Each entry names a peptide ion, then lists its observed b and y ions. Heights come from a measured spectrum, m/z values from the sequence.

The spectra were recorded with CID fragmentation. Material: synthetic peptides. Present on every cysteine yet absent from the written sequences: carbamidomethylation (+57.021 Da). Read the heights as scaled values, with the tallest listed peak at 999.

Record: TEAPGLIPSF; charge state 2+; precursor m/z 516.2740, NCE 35
166.0863 50 y1
231.0975 19 b2
253.1183 13 y2
302.1347 39 b3
350.1711 526 y3
399.1874 5 b4
456.2089 8 b5
463.2551 992 y4
569.2930 999 b6
576.3392 1 y5
633.3607 22 y6
682.3770 559 b7
730.4134 58 y7
779.4298 7 b8
801.4505 6 y8
866.4618 57 b9
930.4931 1 y9

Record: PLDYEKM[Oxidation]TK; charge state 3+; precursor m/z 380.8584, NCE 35
147.1128 19 y1
198.1016 2 y3 2+
211.1441 70 b2
248.1605 22 y2
262.1490 54 y4 2+
326.1711 315 b3
395.1959 77 y3
408.2020 726 y6 2+
447.2073 21 b7 2+
465.7155 545 y7 2+
489.2344 125 b4
497.7311 67 b8 2+
522.2575 999 y8 2+
523.2908 141 y4
618.2770 52 b5
652.3334 29 y5
746.3719 18 b6
815.3968 16 y6
893.4073 1 b7
930.4237 4 y7

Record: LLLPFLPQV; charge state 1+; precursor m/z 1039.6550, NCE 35
340.2595 13 b3
343.1976 165 y3
437.3122 4 b4
456.2816 40 y4
584.3807 429 b5
603.3501 2 y5
697.4647 999 b6
700.4028 489 y6
794.5175 19 b7
813.4869 194 y7
922.5760 62 b8
926.5710 1 y8

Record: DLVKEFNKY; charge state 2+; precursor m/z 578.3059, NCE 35
182.0812 126 y1
228.6445 95 b4 2+
229.1183 672 b2
286.1474 10 y4 2+
293.1658 32 b5 2+
310.1761 215 y2
328.1867 230 b3
414.7162 197 y6 2+
423.7214 16 b7 2+
424.2191 115 y3
456.2816 172 b4
464.2504 537 y7 2+
487.7689 120 b8 2+
520.7924 669 y8 2+
571.2875 158 y4
585.3243 170 b5
700.3301 533 y5
732.3926 285 b6
828.4250 999 y6
846.4356 465 b7
927.4935 376 y7
974.5306 381 b8
1040.5775 2 y8

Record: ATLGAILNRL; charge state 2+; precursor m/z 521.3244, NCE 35
173.0921 14 b2
286.1761 8 b3
288.2030 44 y2
343.1976 46 b4
350.2292 4 y6 2+
378.7400 9 y7 2+
402.2459 365 y3
414.2347 154 b5
435.2820 355 y8 2+
455.7771 999 b9 2+
485.8058 16 y9 2+
515.3300 486 y4
527.3188 23 b6
628.4141 343 y5
640.4028 159 b7
699.4512 95 y6
754.4457 21 b8
756.4727 226 y7
869.5567 60 y8
910.5469 35 b9
970.6044 1 y9

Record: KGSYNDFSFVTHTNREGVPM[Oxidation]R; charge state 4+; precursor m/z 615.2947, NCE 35
175.1190 18 y1
186.1237 7 b2
210.1072 5 y3 2+
273.1557 14 b3
287.4851 7 y7 3+
288.1521 299 y5 2+
322.1544 10 y2
325.4994 8 y8 3+
333.1481 12 b6 2+
359.1819 22 y9 3+
404.8683 134 y10 3+
419.2071 89 y3
436.2191 39 b4
438.5508 185 y11 3+
450.1983 106 b8 2+
461.8824 21 b12 3+
471.5736 84 y12 3+
487.7455 94 y8 2+
495.5650 16 b13 3+
518.2755 65 y4
520.5964 168 y13 3+
523.7325 45 b9 2+
533.5793 51 b14 3+
538.2693 328 y9 2+
549.6071 127 y14 3+
550.2620 101 b5
573.2667 139 b10 2+
575.2970 182 y5
598.6299 360 y15 3+
606.7988 659 y10 2+
623.7906 29 b11 2+
628.6272 34 b16 3+
636.9722 45 y16 3+
647.6344 78 b17 3+
657.3226 999 y11 2+
665.2889 262 b6
680.6572 153 b18 3+
692.3200 73 b12 2+
704.3396 60 y6
706.8568 472 y12 2+
713.0081 169 b19 3+
729.3409 133 y18 3+
758.3516 130 y19 3+
762.0199 84 b20 3+
777.3588 812 y20 3+
780.3910 315 y13 2+
799.8654 18 b14 2+
812.3574 97 b7
823.9070 366 y14 2+
860.4407 20 y7
897.4412 83 y15 2+
899.3893 149 b8
942.4372 17 b16 2+
954.9547 45 y16 2+
970.9479 24 b17 2+
974.4836 8 y8
1011.9761 53 y17 2+
1020.4821 31 b18 2+
1046.4578 201 b9
1075.5312 5 y9
1093.5078 12 y18 2+
1142.5262 4 b20 2+
1145.5262 50 b10
1212.5902 3 y10
1246.5739 26 b11
1313.6379 2 y11

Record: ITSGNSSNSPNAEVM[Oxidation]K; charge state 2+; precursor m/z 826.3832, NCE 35
294.1482 141 y2
302.1711 4 b3
359.1925 13 b4
393.2166 219 y3
446.2157 1 y8 2+
473.2354 81 b5
503.2371 1 y9 2+
522.2592 325 y4
560.2675 48 b6
590.2692 26 y11 2+
593.2963 150 y5
647.2906 74 y12 2+
647.2995 74 b7
675.8013 147 y13 2+
707.3392 61 y6
719.3174 830 y14 2+
761.3424 212 b8
769.8412 268 y15 2+
804.3920 999 y7
848.3745 174 b9
891.4241 636 y8
945.4272 14 b10
1005.4670 308 y9
1059.4701 78 b11
1092.4990 442 y10
1130.5072 170 b12
1179.5310 347 y11
1259.5498 147 b13
1293.5740 55 y12
1350.5955 54 y13
1358.6183 120 b14
1437.6274 76 y14
1505.6537 88 b15
1538.6752 1 y15

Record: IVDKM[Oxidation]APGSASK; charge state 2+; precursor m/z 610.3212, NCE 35
213.1598 65 b2
234.1448 41 y2
305.1819 31 y3
309.1663 12 y7 2+
328.1867 80 b3
337.6807 7 b6 2+
392.2140 5 y4
414.7178 16 b8 2+
446.7315 256 y9 2+
449.2354 18 y5
456.2816 84 b4
458.2339 7 b9 2+
493.7524 17 b10 2+
504.2449 521 y10 2+
537.2684 132 b11 2+
546.2882 999 y6
553.7792 207 y11 2+
603.3171 81 b5
617.3253 133 y7
674.3542 155 b6
764.3607 323 y8
828.4284 32 b8
892.4557 50 y9
915.4604 24 b9
986.4976 55 b10
1007.4826 169 y10
1073.5295 52 b11